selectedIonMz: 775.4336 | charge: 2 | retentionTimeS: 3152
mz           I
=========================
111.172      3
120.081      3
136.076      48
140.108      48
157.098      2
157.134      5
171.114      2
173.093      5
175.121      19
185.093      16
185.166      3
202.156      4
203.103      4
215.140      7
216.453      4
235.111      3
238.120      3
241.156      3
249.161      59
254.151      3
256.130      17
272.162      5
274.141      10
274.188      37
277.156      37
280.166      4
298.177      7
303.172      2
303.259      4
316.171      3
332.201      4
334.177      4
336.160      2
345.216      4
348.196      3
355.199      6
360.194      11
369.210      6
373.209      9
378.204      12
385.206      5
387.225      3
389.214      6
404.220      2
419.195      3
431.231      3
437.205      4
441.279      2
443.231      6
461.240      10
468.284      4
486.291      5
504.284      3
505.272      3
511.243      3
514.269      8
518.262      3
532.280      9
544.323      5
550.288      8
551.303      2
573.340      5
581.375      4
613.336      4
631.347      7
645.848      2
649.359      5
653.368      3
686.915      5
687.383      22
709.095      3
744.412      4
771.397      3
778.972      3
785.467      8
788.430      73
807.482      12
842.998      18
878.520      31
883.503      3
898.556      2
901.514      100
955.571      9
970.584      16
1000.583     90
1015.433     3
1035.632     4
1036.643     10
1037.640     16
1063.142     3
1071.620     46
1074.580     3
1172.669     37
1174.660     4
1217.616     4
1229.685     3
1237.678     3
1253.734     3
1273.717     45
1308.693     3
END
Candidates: {"YLTTAVITNK(+56.03)DVR": "very likely, 90%"}
Calculated mass: 1548.8512 Da; Bond coverage: 11 of 12; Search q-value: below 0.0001; Source protein: Eukaryotic translation initiation factor 3 subunit E (EIF3E, P60228); Protein positions: 256-268; Residues the ladder does not order: Y1-L2
Labelled peaks:
136.076  Imm-Y
171.114  internal AV
173.093  internal TA
175.121  y1
185.093  internal TT-H2O
203.103  internal TT
215.140  internal LT
249.161  a2
254.151  internal TAV-H2O
256.130  internal TTA-H2O
272.162  internal TAV
274.141  internal TTA
274.188  y2
277.156  b2
360.194  b3-H2O
373.209  internal TTAV
378.204  b3
387.225  internal LTTA
389.214  y3
461.240  b4-H2O
532.280  b5-H2O
550.288  b5
573.340  y4
631.347  b6-H2O
649.359  b6
687.383  y5
771.397  y6-NH3
788.430  y6
883.503  y7-H2O
901.514  y7
1000.583  y8
1071.620  y9
1172.669  y10
1273.717  y11

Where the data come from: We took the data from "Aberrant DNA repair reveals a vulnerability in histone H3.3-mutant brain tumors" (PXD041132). Biological source: Homo sapiens. The study asks how pediatric glioma histone H3.3 mutations (K27M, G34R, G34V) affect histone modifications alongside aberrant DNA repair. U2OS cells expressing SNAP-tagged wild-type or mutant H3.3 were extracted, and histone bands were profiled for post-translational modifications by label-free LC-MS/MS, with solvent blanks included. Proteins were cut into peptides with trypsin. Instrument used: Q Exactive HF. Fragmentation used: HCD.